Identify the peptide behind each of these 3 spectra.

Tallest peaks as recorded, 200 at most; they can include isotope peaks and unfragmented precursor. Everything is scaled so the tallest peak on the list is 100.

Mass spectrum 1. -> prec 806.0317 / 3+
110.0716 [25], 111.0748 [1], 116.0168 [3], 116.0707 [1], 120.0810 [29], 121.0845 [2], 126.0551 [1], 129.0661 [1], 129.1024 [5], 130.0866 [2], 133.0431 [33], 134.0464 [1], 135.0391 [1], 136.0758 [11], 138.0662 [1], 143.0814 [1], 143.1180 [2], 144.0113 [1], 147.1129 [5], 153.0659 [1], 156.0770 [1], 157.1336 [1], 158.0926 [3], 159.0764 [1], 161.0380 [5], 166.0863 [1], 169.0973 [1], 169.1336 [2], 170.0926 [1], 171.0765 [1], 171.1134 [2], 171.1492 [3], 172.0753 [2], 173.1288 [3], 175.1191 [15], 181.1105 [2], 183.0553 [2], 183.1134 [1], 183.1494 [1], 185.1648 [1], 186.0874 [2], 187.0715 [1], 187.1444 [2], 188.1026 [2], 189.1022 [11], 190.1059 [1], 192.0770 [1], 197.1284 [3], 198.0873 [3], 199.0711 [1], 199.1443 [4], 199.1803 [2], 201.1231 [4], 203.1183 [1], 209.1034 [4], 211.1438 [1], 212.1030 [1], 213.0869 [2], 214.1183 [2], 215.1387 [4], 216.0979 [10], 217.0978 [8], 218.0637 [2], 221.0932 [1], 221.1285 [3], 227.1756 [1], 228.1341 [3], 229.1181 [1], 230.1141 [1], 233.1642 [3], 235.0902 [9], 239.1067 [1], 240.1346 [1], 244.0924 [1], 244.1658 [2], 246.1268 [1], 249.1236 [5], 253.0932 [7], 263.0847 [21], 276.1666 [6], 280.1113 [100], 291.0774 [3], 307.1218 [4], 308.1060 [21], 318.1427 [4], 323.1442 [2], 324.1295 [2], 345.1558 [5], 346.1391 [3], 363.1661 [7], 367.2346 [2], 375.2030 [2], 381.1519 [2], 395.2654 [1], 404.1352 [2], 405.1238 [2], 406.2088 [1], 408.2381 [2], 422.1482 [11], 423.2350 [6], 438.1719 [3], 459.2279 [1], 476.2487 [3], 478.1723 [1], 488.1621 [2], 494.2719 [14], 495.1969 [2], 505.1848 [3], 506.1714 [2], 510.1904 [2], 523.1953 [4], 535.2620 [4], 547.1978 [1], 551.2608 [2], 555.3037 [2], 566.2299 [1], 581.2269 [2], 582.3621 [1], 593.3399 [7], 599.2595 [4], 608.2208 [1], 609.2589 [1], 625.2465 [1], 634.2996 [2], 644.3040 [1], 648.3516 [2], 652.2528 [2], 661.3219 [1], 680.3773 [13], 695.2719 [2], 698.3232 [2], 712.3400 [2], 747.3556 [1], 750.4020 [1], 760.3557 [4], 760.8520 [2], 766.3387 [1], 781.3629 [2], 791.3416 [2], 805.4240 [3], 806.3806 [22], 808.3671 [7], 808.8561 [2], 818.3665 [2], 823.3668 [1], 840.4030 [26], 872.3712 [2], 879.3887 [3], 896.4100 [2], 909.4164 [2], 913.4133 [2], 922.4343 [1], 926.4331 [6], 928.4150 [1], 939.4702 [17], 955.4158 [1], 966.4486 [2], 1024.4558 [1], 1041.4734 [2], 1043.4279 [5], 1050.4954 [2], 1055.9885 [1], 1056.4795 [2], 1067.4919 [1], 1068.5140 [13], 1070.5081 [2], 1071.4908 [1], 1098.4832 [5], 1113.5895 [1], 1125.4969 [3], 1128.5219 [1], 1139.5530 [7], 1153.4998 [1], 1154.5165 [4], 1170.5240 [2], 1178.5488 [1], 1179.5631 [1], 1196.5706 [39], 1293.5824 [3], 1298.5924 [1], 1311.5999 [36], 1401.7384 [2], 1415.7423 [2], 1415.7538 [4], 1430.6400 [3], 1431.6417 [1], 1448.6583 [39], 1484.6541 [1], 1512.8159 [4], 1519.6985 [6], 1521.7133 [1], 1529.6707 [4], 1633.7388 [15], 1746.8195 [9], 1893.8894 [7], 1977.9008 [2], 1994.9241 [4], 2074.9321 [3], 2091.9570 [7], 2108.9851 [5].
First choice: C(cam)FNTFINAHDGAEVC(cam)SVAFTR, confident
Explained peaks:
m/z 175.1191: y1
m/z 276.1666: y2
m/z 423.2350: y3
m/z 494.2719: y4
m/z 593.3399: y5
m/z 680.3773: y6
m/z 840.4030: y7
m/z 939.4702: y8
m/z 1068.5140: y9
m/z 1139.5530: y10
m/z 1196.5706: y11
m/z 1311.5999: y12
m/z 1448.6583: y13
m/z 1519.6985: y14
m/z 760.3557: y14(2+)
m/z 1633.7388: y15
m/z 1746.8195: y16
m/z 1893.8894: y17
m/z 1994.9241: y18
m/z 2108.9851: y19
m/z 1128.5219: y20(2+)
m/z 308.1060: b2
m/z 422.1482: b3
m/z 523.1953: b4
m/z 158.0926: y1-17
m/z 406.2088: y3-17
m/z 203.1183: y3-18(2+)
m/z 1050.4954: y9-18
m/z 1293.5824: y12-18
m/z 1430.6400: y13-18
m/z 808.3671: y15-18(2+)
m/z 808.8561: y15-17(2+)
m/z 1977.9008: y18-17
m/z 2091.9570: y19-17
m/z 404.1352: b3-18
m/z 405.1238: b3-17
m/z 505.1848: b4-18
m/z 506.1714: b4-17
m/z 652.2528: b5-18
m/z 879.3887: b7-18
m/z 133.0431: a1
m/z 280.1113: a2
m/z 129.0661: int. GA
m/z 143.1180: int. VA-28
m/z 171.1134: int. VA
m/z 186.0874: int. NA
m/z 188.1026: int. NT-28
m/z 198.0873: int. NT-18
m/z 201.1231: int. EV-28
m/z 209.1034: int. AH
m/z 216.0979: int. NT
m/z 221.1285: int. TF-28
m/z 228.1341: int. IN
m/z 229.1181: int. EV
m/z 244.0924: int. DGA
m/z 249.1236: int. TF
m/z 253.0932: int. HD
m/z 323.1442: int. NAH
m/z 324.1295: int. AHD
m/z 345.1558: int. FNT-18
m/z 363.1661: int. FNT
m/z 375.2030: int. FIN
m/z 381.1519: int. AHDG
m/z 438.1719: int. NAHD
m/z 476.2487: int. NTFI
m/z 110.0716: Imm-H
m/z 120.0810: Imm-F
m/z 111.0748: Imm-H M+1
m/z 121.0845: Imm-F M+1
m/z 134.0464: a1 M+1
m/z 760.8520: y14(2+) M+1
m/z 1431.6417: y13-18 M+1

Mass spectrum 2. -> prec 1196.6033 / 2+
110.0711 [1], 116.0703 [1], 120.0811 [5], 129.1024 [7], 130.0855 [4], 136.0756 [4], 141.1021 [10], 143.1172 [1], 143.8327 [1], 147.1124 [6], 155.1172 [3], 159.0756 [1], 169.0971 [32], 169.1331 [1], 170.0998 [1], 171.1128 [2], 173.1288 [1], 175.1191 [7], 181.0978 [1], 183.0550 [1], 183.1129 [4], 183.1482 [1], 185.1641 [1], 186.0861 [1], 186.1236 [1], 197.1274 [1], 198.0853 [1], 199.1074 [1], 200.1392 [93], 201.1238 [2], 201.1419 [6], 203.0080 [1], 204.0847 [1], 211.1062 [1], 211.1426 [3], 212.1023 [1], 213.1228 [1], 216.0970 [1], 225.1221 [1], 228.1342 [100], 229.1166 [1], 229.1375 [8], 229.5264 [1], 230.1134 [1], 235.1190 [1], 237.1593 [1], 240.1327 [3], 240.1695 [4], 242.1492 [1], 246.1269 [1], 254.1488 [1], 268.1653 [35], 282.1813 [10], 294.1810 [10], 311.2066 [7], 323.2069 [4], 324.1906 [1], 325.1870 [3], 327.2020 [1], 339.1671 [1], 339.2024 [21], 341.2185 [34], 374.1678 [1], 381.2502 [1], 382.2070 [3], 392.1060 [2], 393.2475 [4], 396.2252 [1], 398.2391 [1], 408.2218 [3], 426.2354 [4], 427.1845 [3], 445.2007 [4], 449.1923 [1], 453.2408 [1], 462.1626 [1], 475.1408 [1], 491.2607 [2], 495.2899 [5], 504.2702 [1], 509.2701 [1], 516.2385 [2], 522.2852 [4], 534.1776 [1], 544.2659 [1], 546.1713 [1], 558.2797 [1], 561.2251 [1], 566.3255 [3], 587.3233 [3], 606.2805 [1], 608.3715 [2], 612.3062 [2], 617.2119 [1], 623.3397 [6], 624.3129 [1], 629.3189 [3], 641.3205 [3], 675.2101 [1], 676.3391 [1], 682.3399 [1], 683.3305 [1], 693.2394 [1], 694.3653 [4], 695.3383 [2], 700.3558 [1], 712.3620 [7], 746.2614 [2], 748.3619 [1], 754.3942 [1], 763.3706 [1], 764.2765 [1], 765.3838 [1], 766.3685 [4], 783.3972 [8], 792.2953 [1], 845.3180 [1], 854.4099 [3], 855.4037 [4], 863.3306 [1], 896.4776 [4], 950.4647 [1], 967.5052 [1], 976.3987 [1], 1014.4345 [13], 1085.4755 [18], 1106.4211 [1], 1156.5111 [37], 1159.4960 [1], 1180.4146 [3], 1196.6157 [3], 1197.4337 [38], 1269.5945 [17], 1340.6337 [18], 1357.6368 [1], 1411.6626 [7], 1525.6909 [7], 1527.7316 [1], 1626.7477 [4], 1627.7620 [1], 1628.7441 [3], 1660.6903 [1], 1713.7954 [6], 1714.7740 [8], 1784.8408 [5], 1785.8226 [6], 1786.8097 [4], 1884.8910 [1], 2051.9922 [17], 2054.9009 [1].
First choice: NIIPAVASTNAAIAAC(cam)C(cam)ATEVFK, confident
Explained peaks:
m/z 147.1124: y1
m/z 294.1810: y2
m/z 393.2475: y3
m/z 522.2852: y4
m/z 623.3397: y5
m/z 694.3653: y6
m/z 854.4099: y7
m/z 1014.4345: y8
m/z 1085.4755: y9
m/z 1156.5111: y10
m/z 1269.5945: y11
m/z 1340.6337: y12
m/z 1411.6626: y13
m/z 1525.6909: y14
m/z 763.3706: y14(2+)
m/z 1626.7477: y15
m/z 1713.7954: y16
m/z 1784.8408: y17
m/z 2051.9922: y20
m/z 228.1342: b2
m/z 341.2185: b3
m/z 608.3715: b6
m/z 129.1024: y1-18
m/z 130.0855: y1-17
m/z 211.1062: b2-17
m/z 323.2069: b3-18
m/z 324.1906: b3-17
m/z 200.1392: a2
m/z 141.1021: int. PA-28
m/z 143.1172: int. AV-28
m/z 159.0756: int. AS
m/z 169.0971: int. PA
m/z 171.1128: int. AV
m/z 183.1482: int. IP-28
m/z 186.0861: int. NA
m/z 198.0853: int. TN-18
m/z 201.1238: int. EV-28
m/z 211.1426: int. IP
m/z 216.0970: int. TN
m/z 229.1166: int. EV
m/z 242.1492: int. AVA
m/z 268.1653: int. PAV
m/z 282.1813: int. IPA
m/z 327.2020: int. AAIA
m/z 339.2024: int. PAVA
m/z 374.1678: int. ASTN
m/z 381.2502: int. IPAV
m/z 392.1060: int. AC(cam)C(cam)
m/z 426.2354: int. PAVAS
m/z 462.1626: int. C(cam)ATE
m/z 120.0811: Imm-F
m/z 170.0998: int. PA M+1
m/z 201.1419: a2 M+1
m/z 229.1375: b2 M+1
m/z 1627.7620: y15 M+1

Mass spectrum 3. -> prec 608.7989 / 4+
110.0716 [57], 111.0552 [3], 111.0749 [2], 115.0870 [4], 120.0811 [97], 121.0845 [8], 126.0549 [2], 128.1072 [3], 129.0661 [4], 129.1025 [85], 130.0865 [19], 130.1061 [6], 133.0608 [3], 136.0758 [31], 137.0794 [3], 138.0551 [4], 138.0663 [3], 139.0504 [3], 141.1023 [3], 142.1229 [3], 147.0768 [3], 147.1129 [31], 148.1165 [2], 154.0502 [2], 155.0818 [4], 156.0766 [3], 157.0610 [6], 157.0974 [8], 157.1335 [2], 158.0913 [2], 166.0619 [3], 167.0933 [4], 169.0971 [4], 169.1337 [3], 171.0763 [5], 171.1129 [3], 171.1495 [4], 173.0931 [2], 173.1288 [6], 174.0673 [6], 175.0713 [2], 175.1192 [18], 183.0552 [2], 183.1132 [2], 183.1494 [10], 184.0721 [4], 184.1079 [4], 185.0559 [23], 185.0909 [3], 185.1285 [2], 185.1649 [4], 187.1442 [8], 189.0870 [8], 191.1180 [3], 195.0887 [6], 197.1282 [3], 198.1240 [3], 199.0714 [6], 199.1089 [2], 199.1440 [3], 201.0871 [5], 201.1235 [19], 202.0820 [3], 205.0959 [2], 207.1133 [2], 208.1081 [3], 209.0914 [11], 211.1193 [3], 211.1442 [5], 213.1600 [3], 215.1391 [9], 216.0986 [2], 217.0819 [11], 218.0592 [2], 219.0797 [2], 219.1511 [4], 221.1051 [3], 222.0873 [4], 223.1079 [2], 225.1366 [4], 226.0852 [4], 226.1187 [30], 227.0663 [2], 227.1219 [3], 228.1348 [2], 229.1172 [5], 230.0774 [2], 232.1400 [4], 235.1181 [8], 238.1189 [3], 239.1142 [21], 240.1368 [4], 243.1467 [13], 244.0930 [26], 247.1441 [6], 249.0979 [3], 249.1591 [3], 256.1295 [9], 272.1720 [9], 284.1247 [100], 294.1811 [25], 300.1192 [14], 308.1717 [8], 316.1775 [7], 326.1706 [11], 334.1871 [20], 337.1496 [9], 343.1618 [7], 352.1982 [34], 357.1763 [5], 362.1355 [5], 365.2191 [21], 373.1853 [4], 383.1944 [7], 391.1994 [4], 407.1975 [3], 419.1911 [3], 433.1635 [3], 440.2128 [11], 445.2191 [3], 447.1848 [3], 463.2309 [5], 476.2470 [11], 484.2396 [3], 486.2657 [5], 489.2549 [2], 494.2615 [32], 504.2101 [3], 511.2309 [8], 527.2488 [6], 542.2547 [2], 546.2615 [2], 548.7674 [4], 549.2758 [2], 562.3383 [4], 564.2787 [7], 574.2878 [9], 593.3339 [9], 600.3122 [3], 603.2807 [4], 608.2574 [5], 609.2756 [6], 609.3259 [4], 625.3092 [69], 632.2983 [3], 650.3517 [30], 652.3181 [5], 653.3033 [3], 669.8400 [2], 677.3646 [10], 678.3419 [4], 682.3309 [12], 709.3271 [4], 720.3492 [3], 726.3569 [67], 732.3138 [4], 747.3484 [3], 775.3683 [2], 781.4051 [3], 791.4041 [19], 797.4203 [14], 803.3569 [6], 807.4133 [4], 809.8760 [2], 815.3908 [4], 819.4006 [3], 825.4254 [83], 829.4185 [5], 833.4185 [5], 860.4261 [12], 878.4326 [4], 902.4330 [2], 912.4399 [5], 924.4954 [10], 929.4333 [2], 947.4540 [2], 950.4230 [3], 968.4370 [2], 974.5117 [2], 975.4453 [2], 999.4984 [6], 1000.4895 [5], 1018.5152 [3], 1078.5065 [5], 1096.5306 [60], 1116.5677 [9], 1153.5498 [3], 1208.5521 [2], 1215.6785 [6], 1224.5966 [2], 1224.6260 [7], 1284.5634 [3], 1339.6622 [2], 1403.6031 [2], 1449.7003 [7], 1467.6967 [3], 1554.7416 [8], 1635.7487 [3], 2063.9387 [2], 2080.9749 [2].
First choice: ITHPLDNSSENKPSDFGVEAFK, confident
Explained peaks:
m/z 147.1129: y1
m/z 294.1811: y2
m/z 365.2191: y3
m/z 183.1132: y3(2+)
m/z 494.2615: y4
m/z 593.3339: y5
m/z 650.3517: y6
m/z 797.4203: y7
m/z 912.4399: y8
m/z 1096.5306: y10
m/z 548.7674: y10(2+)
m/z 1224.6260: y11
m/z 669.8400: y12(2+)
m/z 1554.7416: y14
m/z 2080.9749: y19
m/z 215.1391: b2
m/z 352.1982: b3
m/z 562.3383: b5
m/z 677.3646: b6
m/z 791.4041: b7
m/z 878.4326: b8
m/z 1208.5521: b11
m/z 1635.7487: b15
m/z 129.1025: y1-18
m/z 130.0865: y1-17
m/z 476.2470: y4-18
m/z 1449.7003: y13-18
m/z 2063.9387: y19-17
m/z 197.1282: b2-18
m/z 334.1871: b3-18
m/z 860.4261: b8-18
m/z 947.4540: b9-18
m/z 809.8760: b15-17(2+)
m/z 187.1442: a2
m/z 300.1192: int. PSD
m/z 326.1706: int. PLD
m/z 343.1618: int. LDN
m/z 357.1763: int. GVEA
m/z 419.1911: int. DFGV
m/z 440.2128: int. PLDN
m/z 447.1848: int. PSDF
m/z 463.2309: int. HPLD
m/z 504.2101: int. PSDFG
m/z 527.2488: int. PLDNS
m/z 603.2807: int. PSDFGV
m/z 110.0716: Imm-H
m/z 120.0811: Imm-F
m/z 111.0749: Imm-H M+1
m/z 121.0845: Imm-F M+1
m/z 130.1061: y1-18 M+1
m/z 148.1165: y1 M+1

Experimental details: Species listed for the study: Spodoptera frugiperda and Trichoplusia ni. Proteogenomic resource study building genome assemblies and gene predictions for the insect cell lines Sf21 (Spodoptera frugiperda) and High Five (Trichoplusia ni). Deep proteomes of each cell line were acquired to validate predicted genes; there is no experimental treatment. The digesting enzyme was trypsin. These are deconvoluted peaks, so an ion of higher charge, the precursor included, can appear at its 1+ m/z.